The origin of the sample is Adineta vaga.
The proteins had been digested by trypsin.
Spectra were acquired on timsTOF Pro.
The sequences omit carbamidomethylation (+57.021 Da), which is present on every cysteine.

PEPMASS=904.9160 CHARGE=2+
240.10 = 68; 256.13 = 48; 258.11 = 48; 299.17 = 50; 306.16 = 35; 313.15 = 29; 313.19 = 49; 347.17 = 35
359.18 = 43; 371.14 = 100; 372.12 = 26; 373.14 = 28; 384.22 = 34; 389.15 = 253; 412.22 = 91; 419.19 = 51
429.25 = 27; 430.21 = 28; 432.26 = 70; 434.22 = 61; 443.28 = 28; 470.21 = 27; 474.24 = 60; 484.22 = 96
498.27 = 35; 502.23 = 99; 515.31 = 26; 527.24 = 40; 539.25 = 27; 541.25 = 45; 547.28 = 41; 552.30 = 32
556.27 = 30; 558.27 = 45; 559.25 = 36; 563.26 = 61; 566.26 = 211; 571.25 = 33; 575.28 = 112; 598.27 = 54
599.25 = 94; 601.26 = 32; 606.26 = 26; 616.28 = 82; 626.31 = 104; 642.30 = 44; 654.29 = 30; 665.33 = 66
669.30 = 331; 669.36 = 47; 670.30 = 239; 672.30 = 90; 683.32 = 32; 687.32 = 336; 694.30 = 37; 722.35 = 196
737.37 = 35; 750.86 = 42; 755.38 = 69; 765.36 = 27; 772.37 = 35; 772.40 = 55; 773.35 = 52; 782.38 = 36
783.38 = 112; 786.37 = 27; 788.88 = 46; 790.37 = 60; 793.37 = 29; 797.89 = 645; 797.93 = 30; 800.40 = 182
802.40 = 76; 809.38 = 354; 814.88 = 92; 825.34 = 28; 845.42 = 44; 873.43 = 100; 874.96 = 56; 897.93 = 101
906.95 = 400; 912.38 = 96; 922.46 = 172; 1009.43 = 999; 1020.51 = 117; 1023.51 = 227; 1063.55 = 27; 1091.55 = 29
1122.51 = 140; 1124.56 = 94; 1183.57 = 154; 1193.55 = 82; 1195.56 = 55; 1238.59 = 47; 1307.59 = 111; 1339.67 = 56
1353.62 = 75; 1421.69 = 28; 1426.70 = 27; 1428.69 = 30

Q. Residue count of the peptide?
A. Residue count: 15.

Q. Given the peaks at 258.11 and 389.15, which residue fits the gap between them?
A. A gap of 131.04 fits methionine (M), residue mass 131.04.

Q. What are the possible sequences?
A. EQMLNALPAM(ox)MEQMR
Conf.: 0.90
Close rivals: EQMLNALPAMM(ox)EQMR (0.10)
The site of the modification is ambiguous.

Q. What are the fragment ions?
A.
y8 1009.43
b6 687.32
b6-18 669.30
b3 389.15
b6-17 670.30
b7 800.40
y9 1122.51
b7-17 783.38
y11 1307.59
b3-18 371.14
b4 502.23
y7 912.38
b4-18 484.22
b5-17 599.25
y10 1193.55
b5 616.28
b2-18 240.10
y3 434.22
y4 563.26
a4 474.24
a7 772.40
b5-18 598.27
int LNA 299.17
b2 258.11
int MLN 359.18
y5 694.30
b7-18 782.38
y2 306.16
y11^2 654.29
int MLNA 430.21
b3-17 372.12

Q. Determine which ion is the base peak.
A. m/z 1009.43, ion y8, the last 8 residues (PAMMEQMR), charge 1+.

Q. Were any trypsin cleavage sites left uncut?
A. None were missed.

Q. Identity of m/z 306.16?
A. What appears at m/z 306.16 is y2, namely the last 2 residues (MR), charge 1+.